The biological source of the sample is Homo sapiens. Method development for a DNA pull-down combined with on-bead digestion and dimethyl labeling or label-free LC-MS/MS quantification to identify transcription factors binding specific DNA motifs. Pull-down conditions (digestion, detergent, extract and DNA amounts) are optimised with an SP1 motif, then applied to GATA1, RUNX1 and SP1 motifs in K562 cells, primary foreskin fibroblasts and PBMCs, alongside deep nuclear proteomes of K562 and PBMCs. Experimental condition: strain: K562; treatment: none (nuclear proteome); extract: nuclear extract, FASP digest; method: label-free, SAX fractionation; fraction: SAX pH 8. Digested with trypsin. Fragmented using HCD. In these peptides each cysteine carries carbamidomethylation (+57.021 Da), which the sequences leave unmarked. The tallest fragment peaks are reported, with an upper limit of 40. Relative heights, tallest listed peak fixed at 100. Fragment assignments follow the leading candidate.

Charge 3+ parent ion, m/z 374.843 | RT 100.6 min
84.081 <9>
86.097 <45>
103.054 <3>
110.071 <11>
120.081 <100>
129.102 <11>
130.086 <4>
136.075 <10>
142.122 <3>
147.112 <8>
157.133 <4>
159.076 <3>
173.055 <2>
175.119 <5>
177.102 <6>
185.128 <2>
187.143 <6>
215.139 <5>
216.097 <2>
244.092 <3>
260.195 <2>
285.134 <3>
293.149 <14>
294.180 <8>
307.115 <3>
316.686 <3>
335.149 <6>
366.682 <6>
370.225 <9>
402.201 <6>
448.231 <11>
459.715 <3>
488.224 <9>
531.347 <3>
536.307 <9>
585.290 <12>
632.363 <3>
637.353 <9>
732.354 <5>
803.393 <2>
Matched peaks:
86.097	imm(L/I)
110.071	imm(H)
120.081	imm(F)
173.055	internal-GN(+0.98)
175.119	y1
177.102	a2
244.092	internal-GN(+0.98)A
285.134	internal-FH
293.149	y4^2+
335.149	y2
366.682	y5^2+
402.201	y6^2+
448.231	y3
459.715	y7^2+
488.224	y8^2+
585.290	y4
732.354	y5
803.393	y6
Peptide: FGN(+0.98)AFHLCR
Reliability: firm
Modified residues: deamidation on N3
Formula: C50H71N15O13S
Monoisotopic mass: 1121.5076 Da
Backbone bonds with an ion: 8 of 8
Taxon: Homo sapiens
Precursor neutral mass: 1121.507 Da
Order not fixed by the main ion series: none